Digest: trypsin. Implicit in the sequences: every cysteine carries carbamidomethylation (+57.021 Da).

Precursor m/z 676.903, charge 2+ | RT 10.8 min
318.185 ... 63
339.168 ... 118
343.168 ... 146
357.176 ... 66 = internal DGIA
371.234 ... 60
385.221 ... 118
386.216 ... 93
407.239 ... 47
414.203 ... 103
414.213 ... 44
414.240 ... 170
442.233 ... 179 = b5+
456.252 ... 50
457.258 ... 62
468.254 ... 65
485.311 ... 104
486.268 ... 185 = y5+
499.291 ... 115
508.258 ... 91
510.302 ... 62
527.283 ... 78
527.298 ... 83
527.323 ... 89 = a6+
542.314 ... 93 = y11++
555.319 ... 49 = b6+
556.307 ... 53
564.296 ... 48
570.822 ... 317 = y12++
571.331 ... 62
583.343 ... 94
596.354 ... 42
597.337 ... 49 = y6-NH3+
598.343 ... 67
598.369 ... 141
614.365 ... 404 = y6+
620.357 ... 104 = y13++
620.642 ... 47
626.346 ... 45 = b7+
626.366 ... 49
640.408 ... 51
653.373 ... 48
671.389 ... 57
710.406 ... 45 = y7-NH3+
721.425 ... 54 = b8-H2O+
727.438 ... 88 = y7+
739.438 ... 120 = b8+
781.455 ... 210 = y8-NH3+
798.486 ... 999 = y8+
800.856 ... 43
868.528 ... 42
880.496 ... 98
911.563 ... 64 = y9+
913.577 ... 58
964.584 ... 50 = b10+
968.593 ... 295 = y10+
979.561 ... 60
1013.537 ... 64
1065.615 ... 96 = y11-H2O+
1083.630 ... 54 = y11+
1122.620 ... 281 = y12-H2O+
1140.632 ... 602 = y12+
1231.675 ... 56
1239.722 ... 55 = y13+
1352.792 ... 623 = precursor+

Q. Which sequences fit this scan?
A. IVGDGIAIKPAGNK
Match probability: 99%

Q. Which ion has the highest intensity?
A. Peak m/z 798.486 -> y8+: the last 8 residues (AIKPAGNK), charge 1+.

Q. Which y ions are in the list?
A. y5, y6, y7, y8, y9, y10, y11, y12 and y13.

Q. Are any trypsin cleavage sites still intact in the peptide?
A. No, none.